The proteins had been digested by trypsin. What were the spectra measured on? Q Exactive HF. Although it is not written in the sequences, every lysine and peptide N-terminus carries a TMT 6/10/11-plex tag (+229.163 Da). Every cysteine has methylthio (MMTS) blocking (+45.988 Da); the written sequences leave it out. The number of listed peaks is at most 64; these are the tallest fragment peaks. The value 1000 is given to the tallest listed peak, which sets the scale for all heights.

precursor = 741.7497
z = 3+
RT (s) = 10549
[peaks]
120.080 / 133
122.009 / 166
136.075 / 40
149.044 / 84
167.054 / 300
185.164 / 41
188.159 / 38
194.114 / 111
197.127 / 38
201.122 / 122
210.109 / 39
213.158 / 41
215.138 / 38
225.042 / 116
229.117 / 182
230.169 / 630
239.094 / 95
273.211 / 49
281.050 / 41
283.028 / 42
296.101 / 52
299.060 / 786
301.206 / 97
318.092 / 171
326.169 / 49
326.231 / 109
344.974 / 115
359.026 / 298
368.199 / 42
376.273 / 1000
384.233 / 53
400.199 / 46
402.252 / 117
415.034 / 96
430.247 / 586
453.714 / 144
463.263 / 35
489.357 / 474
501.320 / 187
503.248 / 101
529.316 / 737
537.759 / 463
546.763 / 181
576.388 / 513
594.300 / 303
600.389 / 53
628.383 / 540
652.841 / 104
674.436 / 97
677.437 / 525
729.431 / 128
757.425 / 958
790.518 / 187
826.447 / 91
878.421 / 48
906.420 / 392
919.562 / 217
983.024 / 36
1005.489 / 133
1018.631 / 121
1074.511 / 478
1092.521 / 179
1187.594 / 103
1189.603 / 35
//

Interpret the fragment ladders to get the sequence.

Precursor m/z = 741.7497, charge = 3+, neutral mass = 2222.227 Da.

y ladder (C-terminus first), start = water + proton (19.018):
y1 376.273: +357.255 = K(+229.16)
y2 489.357: +113.084 = L/I
y3 576.388: +87.031 = S
y4 677.437: +101.049 = T
y5 790.518: +113.081 = L/I
y6 919.562: +129.044 = E
y7 1018.631: +99.069 = V
How far from the last y ion to MH+? 1204.60 = a gap (residues unknown)

The b ions, taken from the N-terminus, build up from a proton (1.007):
b1 301.206: +300.199 = A with the terminal +229.16
b2 430.247: +129.041 = E
b3 529.316: +99.069 = V
b4 628.383: +99.067 = V
b5 757.425: +129.042 = E
b6 906.420: +148.995 = C(+45.99)
b7 1005.489: +99.069 = V
b8 1092.521: +87.032 = S

Given the precursor mass, the b ion at 1092.521 and the y ion at 1018.631 break bonds that are 113.09 apart: L/I

The match is the peptide AEVVECVSLVELTSLK. Its calculated mass is 2222.231 Da. The steps do not tell L from I, so the letters chosen there are not shown by the ladders.

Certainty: 99%
Ions assigned:
- 376.273: y1
- 757.425: b5
- 529.316: b3
- 230.169: intact tag
- 430.247: b2
- 628.383: b4
- 677.437: y4
- 576.388: y3
- 1074.511: b8-H2O
- 489.357: y2
- 906.420: b6
- 919.562: y6
- 790.518: y5
- 501.320: a3
- 229.117: EV internal
- 1092.521: b8
- 1005.489: b7
- 729.431: a5
- 201.122: SL internal
- 1018.631: y7
- 402.252: a2
- 1187.594: b9-H2O
- 301.206: b1
- 600.389: a4
- 273.211: a1
- 878.421: a6
- 213.158: LV internal
- 185.164: LV-CO internal
- 197.127: LT-H2O internal
- 215.138: LT internal